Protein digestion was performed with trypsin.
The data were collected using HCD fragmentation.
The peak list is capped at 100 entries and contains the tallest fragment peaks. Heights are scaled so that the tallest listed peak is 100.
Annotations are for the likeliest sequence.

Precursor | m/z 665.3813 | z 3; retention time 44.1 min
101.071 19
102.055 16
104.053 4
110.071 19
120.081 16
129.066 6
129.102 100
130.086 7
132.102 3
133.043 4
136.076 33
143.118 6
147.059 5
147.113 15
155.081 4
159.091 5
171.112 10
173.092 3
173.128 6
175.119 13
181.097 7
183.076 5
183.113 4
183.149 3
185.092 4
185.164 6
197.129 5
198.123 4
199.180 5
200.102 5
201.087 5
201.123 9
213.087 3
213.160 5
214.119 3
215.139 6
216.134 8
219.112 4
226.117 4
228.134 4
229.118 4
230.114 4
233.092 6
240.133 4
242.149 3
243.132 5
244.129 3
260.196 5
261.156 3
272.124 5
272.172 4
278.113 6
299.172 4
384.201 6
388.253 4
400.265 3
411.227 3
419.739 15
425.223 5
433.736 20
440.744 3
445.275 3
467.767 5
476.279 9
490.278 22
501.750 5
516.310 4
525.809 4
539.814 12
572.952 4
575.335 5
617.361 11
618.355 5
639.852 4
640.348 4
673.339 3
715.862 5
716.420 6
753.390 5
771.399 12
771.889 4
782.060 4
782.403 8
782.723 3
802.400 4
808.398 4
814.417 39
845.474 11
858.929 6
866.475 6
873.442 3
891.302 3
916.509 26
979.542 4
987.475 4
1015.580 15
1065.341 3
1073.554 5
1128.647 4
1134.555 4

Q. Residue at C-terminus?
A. It is lysine (K).

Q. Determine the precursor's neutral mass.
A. From (m/z − 1.00728) × 3 we get 1993.122 Da.

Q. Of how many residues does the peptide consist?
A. Residue count: 17.

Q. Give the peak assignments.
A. 147.11 y1 +K, 260.20 y2 +L, 388.25 y3 +Q, 516.31 y4 +Q, 617.36 y5 +T, 716.42 y6 +V, 845.47 y7 +E, 916.51 y8 +A, 1015.58 y9 +V, 1128.65 y10 +L, 129.10 b2++ +KK, 384.20 b6++, 866.48 b7 +V, 433.74 b7++, 979.54 b8 +L, 490.28 b8++, 539.81 b9++ +V, 575.34 b10++ +A, 639.85 b11++ +E, 130.09 y1-NH3, 425.22 b7-NH3++, 101.07 Q immonium, 102.06 E immonium, 104.05 M immonium, 110.07 H immonium, 640.35 b11++ 13C

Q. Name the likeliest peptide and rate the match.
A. KKMQHNVLVAEVTQQLK
Assignment confidence: 0.99
Other possibilities: -

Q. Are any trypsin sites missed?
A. missed=2; after K1 and K2.